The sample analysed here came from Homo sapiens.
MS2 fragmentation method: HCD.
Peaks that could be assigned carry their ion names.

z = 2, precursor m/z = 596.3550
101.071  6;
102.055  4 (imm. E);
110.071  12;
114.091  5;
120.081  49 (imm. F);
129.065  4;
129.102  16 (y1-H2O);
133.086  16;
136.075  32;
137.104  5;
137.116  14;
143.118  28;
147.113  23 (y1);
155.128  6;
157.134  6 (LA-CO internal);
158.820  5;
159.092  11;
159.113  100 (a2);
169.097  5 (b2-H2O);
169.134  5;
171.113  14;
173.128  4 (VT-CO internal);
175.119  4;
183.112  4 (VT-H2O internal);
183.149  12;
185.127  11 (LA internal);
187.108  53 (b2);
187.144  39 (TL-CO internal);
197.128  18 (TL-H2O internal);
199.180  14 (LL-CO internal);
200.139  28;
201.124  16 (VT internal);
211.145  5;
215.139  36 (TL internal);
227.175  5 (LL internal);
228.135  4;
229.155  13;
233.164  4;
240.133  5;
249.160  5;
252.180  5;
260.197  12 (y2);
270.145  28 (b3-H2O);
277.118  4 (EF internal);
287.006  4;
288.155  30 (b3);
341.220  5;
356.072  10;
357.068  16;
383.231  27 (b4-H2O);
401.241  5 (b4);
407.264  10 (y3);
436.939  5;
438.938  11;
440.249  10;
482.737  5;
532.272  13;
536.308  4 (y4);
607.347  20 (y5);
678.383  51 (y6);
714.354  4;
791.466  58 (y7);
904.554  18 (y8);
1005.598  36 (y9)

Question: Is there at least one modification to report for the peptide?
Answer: The answer is no.

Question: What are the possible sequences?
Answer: SVTLLAAEFLK, probability 0.99

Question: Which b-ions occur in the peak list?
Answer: b2, b3 and b4.

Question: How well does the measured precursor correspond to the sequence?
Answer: The m/z calculates to 596.3528, so the error is +3.7 ppm.